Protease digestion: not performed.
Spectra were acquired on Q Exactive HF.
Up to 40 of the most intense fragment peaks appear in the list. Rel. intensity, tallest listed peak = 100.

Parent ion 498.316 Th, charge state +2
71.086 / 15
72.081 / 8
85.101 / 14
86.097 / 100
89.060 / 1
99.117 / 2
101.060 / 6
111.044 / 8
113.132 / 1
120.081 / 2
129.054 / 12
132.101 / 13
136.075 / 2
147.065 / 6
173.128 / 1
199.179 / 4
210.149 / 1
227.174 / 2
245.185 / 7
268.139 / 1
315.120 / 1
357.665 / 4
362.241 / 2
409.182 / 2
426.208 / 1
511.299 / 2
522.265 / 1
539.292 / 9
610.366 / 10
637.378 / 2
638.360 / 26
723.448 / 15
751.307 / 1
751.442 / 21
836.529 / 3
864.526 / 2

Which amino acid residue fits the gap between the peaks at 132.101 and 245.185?
Observed difference: 113.084. Matching residue: leucine or isoleucine (L/I). Residue mass: 113.084.

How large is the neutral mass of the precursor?
Computed: 994.617 Da. Method: (m/z − 1.00728) × 2.

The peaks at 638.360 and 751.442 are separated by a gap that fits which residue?
With a residue mass of 113.084, leucine or isoleucine (L/I) matches the gap of 113.082.

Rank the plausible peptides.
1. [-17.0265]-QRSALVLLL (prob. 0.99)

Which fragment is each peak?
V immonium at 72.08 | L/I immonium at 86.10 | y1 at 132.10 | y2-H2O at 227.17 | y2 at 245.19 | b2 at 268.14 | b4-NH3 at 409.18 | b4 at 426.21 | a5 at 511.30 | b5-NH3 at 522.27 | b5 at 539.29 | a6 at 610.37 | b6 at 638.36 | a7 at 723.45 | b7 at 751.44 | a8 at 836.53 | b8 at 864.53

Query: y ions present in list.
y1 and y2.